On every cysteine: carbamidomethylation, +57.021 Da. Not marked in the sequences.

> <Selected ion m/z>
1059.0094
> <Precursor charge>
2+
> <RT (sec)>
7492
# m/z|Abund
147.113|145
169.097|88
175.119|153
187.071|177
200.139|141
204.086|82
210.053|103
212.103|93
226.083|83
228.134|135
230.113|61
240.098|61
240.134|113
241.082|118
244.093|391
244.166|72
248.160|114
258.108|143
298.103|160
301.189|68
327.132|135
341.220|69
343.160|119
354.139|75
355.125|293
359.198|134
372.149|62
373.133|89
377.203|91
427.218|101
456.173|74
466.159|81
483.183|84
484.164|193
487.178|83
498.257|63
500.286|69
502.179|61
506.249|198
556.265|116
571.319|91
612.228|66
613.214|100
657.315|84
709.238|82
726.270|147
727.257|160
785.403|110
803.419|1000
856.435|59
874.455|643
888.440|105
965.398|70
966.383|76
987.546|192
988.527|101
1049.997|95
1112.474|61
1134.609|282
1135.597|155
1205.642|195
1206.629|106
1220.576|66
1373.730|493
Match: QEGGEENPAAFIAPSIEETK 99%
Theoretical neutral mass: 2115.9960 Da
Precursor mass error: +3.9 ppm
Bonds covered: 12 of 19
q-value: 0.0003
Protein: SAP domain-containing ribonucleoprotein (ccar-1, A0A0S4XR43)
Measured neutral mass: 2116.004 Da
Order taken from the database: Q1-E2, E5-N7, P8-A9, P14-I16
Identified fragments:
y1	147.113
y2	248.160
y3	377.203
y4	506.249
y7	803.419
y8	874.455
y9	987.546
y10	1134.609
y11	1205.642
y13	1373.730
b2	258.108
b4	372.149
y3-H2O	359.198
y7-H2O	785.403
y8-H2O	856.435
b2-H2O	240.098
b2-NH3	241.082
b3-NH3	298.103
b4-H2O	354.139
b4-NH3	355.125
b5-H2O	483.183
b5-NH3	484.164
b6-H2O	612.228
b6-NH3	613.214
b7-H2O	726.270
b7-NH3	727.257
b10-H2O	965.398
b10-NH3	966.383
b11-H2O	1112.474
a2	230.113
prec-H2O++	1049.997
internal PA	169.097
internal EG	187.071
internal NP	212.103
internal EN-H2O	226.083
internal PAA	240.134
internal EN	244.093
internal EEN	373.133
internal PSIE	427.218
internal PAAFI	500.286
internal PSIEE	556.265

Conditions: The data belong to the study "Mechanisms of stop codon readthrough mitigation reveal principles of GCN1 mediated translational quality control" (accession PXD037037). The study covers Caenorhabditis elegans and Homo sapiens. Proteins were digested with trypsin. Spectra were acquired by HCD fragmentation; the instrument was Q Exactive HF.